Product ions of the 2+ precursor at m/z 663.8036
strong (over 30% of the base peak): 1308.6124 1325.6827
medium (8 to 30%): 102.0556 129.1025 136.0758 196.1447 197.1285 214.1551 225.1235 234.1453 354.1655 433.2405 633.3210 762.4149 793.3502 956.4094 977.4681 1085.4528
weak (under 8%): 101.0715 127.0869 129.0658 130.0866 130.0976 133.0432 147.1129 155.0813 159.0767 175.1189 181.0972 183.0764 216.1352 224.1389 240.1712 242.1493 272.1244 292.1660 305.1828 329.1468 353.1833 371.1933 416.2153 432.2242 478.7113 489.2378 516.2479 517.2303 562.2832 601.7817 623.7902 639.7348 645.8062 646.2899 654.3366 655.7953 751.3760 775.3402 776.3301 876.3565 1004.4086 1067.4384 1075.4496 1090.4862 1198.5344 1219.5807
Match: QLEYC(+57.02)AEQASK 99%
Mods: carbamidomethylation on C5; Calculated mass: 1325.5922 Da; Precursor mass error: +0.4 ppm; Explained intensity: 52%; Cleavages seen: 10 of 10; Protein match: Unsaturated chondroitin disaccharide hydrolase (SAMN05444388_105152, A0A1M5NWK1); Position in protein: 52-62; Species: Flavobacterium johnsoniae; Residues the ladder does not order: none
Ions assigned:
793.3502,y7
1085.4528,y9
136.0758,Y immonium
956.4094,y8
633.3210,y6
214.1551,a2
129.1025,y1-H2O
354.1655,b3-NH3
102.0556,E immonium
433.2405,y4
225.1235,b2-NH3
234.1453,y2
562.2832,y5
242.1493,b2
147.1129,y1
305.1828,y3
224.1389,b2-H2O
101.0715,a1
353.1833,b3-H2O
371.1933,b3
876.3565,b7-H2O
1067.4384,y9-H2O
130.0866,y1-NH3
1004.4086,b8-H2O
1075.4496,b9-H2O
159.0767,int. AS
478.7113,y8^2+
517.2303,b4-NH3
1198.5344,y10
416.2153,y4-NH3
216.1352,y2-H2O
776.3301,y7-NH3
133.0432,C(cam) immonium
516.2479,b4-H2O
775.3402,y7-H2O
329.1468,int. AEQ

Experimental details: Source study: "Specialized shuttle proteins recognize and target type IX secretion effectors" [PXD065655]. Sample species: Flavobacterium johnsoniae. The study asks which PorP/SprF-like shuttle proteins recognize Type B C-terminal domains (CTDs) of type IX secretion substrates in Flavobacterium johnsoniae. Strains producing sfGFP fused to various CTDs, or periplasmic sfGFP as a control, were cross-linked and anti-GFP pull-downs were analysed by label-free quantitative proteomics, with three biological replicates each injected three times. Cells cross-linked with DSSO, lysed in DDM, anti-GFP agarose pull-down, short SDS-PAGE stacking, in-gel trypsin digest; nanoLC C18 50 cm, Q Exactive Plus, data-dependent top-10 HCD, label-free quantification. Recorded for this sample: strain: CJ1827 (streptomycin-resistant derivative of ATCC 17061); material: cell lysate; medium: Casitone Yeast Extract (CYE); extract: anti-GFP co-immunoprecipitation after DSSO cross-linking. Proteins were cut into peptides with trypsin. The peptides were measured on Q Exactive Plus. Note that fragments of known charge are reported as if singly charged.